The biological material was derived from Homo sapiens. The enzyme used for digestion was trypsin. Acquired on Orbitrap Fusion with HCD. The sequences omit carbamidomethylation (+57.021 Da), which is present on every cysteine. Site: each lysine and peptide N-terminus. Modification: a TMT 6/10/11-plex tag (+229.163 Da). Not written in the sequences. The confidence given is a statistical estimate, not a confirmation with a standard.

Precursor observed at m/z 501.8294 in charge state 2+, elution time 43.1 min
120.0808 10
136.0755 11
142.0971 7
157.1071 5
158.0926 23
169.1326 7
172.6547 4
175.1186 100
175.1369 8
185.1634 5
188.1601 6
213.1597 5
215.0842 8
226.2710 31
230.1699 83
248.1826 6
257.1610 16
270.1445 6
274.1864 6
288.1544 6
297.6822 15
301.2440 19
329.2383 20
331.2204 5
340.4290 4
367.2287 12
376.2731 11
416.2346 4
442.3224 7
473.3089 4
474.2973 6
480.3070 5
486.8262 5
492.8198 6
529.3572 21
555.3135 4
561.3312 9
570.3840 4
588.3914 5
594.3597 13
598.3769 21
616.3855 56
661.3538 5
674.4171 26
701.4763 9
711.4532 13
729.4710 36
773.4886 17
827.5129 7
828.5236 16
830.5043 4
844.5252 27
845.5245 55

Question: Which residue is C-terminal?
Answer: R = arginine.

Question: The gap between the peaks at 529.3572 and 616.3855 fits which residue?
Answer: They sit 87.0283 apart, and that matches serine (S) (residue mass 87.0320).

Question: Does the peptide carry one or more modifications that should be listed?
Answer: No modification to report.

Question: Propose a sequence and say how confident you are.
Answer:
1. VLSSLVR	firm

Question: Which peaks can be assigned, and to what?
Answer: 157.1071 [y1-H2O] | 158.0926 [y1-NH3] | 175.1186 [y1] | 185.1634 [LV-CO internal] | 213.1597 [LV internal] | 230.1699 [tag ion] | 257.1610 [y2-NH3] | 270.1445 [LSS-H2O internal] | 274.1864 [y2] | 288.1544 [LSS internal] | 301.2440 [a1] | 329.2383 [b1] | 442.3224 [b2] | 474.2973 [y4] | 492.8198 [prec-H2O(2+)] | 529.3572 [b3] | 561.3312 [y5] | 588.3914 [a4] | 598.3769 [b4-H2O] | 616.3855 [b4] | 674.4171 [y6] | 701.4763 [a5] | 711.4532 [b5-H2O] | 729.4710 [b5]